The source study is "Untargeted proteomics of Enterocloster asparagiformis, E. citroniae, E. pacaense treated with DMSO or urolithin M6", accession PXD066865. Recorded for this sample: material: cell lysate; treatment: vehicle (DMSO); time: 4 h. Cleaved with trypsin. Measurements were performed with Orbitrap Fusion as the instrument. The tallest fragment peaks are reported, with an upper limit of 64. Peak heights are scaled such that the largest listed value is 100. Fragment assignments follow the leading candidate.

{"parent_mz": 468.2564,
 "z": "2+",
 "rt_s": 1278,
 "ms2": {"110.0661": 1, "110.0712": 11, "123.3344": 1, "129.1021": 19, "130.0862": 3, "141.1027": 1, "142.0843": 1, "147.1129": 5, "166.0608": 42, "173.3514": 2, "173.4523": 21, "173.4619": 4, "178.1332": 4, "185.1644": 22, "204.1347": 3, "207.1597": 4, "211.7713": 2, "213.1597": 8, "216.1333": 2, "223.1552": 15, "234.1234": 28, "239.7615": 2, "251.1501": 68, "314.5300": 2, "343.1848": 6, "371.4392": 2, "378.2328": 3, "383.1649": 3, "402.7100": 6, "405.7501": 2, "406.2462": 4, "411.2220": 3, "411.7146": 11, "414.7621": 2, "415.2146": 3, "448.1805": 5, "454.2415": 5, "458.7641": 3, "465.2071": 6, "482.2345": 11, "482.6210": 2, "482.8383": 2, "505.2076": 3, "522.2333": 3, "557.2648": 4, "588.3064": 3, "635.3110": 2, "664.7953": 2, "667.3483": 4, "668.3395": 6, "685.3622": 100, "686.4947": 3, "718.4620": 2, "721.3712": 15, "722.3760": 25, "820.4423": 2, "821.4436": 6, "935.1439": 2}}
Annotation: 147.1129 (y1), 204.1347 (y2), 588.3064 (y6), 685.3622 (y7), 343.1848 (y7++), 411.7146 (y8++), 251.1501 (b2), 129.1021 (y1-H2O), 130.0862 (y1-NH3), 668.3395 (y7-NH3), 223.1552 (a2), 383.1649 (int(PGNN)), 482.2345 (int(PGNNV)), 110.0712 (imm. H)
ID: IHPGNNVGK (almost certain, 98%)
Mods: none; Elemental formula: C40H66N14O12; Precursor mass error: -0.2 ppm; Intensity explained: 50%; Cleavages seen: 5 of 8